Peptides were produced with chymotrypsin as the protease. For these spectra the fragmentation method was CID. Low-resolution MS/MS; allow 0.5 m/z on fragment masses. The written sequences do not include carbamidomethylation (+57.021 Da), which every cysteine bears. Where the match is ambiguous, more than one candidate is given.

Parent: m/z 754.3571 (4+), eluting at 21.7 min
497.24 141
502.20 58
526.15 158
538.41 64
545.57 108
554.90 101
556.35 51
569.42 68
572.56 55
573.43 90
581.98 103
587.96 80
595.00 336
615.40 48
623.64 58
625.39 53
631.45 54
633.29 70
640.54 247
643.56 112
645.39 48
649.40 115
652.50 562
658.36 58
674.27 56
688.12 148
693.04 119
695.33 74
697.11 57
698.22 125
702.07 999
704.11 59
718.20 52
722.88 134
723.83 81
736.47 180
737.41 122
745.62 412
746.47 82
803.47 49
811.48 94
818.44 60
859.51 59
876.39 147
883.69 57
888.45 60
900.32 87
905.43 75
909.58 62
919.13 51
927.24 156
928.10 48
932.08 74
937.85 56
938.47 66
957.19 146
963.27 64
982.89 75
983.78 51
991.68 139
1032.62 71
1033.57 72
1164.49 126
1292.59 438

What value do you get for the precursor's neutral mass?
It is 3013.399 Da, since (m/z − 1.00728) × 4 gives that value.

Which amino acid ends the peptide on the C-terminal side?
Q (glutamine).

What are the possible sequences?
VARETTCSKESNEELTESCETKKLGQ [0.99]

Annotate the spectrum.
  556.35 y5-NH3
  573.43 y5
  581.98 b10++
  625.39 b11++
  658.36 b6
  674.27 y6
  803.47 y7
  811.48 b14++
  818.44 b7
  883.69 y15++
  888.45 b8-NH3
  900.32 b23+++
  905.43 b8
  927.24 y16++
  991.68 y17++

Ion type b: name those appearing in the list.
b6, b7, b8, b10, b11, b14 and b23.

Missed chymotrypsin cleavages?
2 found, after L15 and L24.